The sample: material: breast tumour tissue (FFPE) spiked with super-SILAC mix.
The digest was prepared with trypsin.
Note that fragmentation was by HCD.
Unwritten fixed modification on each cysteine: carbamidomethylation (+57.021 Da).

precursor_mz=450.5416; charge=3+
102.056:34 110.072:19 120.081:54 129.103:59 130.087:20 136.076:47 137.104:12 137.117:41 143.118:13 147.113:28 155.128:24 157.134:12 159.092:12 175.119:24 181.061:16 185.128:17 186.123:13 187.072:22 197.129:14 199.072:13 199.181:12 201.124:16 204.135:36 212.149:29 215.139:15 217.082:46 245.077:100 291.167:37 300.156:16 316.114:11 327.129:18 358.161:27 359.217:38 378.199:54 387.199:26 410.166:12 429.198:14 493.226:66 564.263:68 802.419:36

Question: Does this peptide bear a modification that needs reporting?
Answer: Yes, it carries deamidation on N9.

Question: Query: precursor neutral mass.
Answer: In daltons, 1348.603, from (m/z − 1.00728) × 3.

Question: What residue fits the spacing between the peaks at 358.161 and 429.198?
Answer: The gap amounts to 71.037; the matching residue is alanine (A) at residue mass 71.037.

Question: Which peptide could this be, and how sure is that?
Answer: DELADEIAN[Deamidated]SSGK
Assignment confidence: confident, 99%

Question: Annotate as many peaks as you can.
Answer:
  102.056 imm(E)
  129.103 y1-H2O
  130.087 y1-NH3
  147.113 y1
  157.134 internal LA-CO
  185.128 internal LA
  186.123 y2-H2O
  187.072 internal AD
  204.135 y2
  217.082 a2
  245.077 b2
  291.167 y3
  300.156 internal LAD
  316.114 internal ADE
  358.161 b3
  378.199 y4
  429.198 b4
  493.226 y5
  564.263 y6

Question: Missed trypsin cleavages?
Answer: No missed cleavages.

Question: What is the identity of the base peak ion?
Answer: The peak at m/z 245.077 is the ion b2, which here means the first 2 residues (DE), charge 1+.

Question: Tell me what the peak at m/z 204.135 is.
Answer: m/z 204.135 represents y2, namely the last 2 residues (GK), charge 1+.

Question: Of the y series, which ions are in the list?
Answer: y1, y2, y3, y4, y5 and y6.